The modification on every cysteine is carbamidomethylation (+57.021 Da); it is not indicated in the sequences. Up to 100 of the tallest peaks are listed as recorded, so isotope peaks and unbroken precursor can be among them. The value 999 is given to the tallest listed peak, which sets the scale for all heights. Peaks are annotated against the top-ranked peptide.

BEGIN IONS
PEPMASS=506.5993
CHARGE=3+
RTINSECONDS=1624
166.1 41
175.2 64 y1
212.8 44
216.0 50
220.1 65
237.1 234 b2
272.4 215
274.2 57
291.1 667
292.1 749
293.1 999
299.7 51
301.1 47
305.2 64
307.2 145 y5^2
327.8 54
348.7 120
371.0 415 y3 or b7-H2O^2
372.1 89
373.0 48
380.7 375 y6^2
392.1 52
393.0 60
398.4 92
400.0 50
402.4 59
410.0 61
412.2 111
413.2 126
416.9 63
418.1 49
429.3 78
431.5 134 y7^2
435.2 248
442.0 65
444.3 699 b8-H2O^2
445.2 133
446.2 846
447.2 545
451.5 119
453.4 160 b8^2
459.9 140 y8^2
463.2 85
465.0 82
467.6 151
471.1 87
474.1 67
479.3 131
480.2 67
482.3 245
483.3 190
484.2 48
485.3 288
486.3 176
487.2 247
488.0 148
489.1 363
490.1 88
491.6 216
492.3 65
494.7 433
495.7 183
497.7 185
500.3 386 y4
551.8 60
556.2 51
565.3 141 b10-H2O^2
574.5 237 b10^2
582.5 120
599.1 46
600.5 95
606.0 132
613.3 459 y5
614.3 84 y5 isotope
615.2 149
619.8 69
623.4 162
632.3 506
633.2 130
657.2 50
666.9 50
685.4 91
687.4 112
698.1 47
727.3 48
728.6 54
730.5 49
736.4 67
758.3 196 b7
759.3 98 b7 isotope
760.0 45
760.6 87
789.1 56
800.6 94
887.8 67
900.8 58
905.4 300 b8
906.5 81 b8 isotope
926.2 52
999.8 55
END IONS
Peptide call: VHYTVGTM[Oxidation]IEVPR
Match probability: 0.99
Alternatives: -
Molecular formula: C67H108N18O20S; Calculated mass: 1516.7708 Da; Precursor error: +3.5 ppm; Intensity explained: 26%; Backbone bonds with an ion: 8 of 12; Protein: Pyruvate, phosphate dikinase (Tb11.02.4150, Q385E1); Taxon: Trypanosoma brucei

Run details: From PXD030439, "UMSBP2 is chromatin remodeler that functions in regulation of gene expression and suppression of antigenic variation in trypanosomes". The specimen is from Trypanosoma brucei. Recorded for this sample: material: cell lysate; treatment: affinity pull-down with TbUMSBP2 bait; extract: high-salt eluate, SDS-PAGE gel band, tryptic digest. Enzymatic digestion was performed using trypsin. Recorded with CID fragmentation (instrument: LTQ Orbitrap). Fragment tolerance: 0.5 m/z.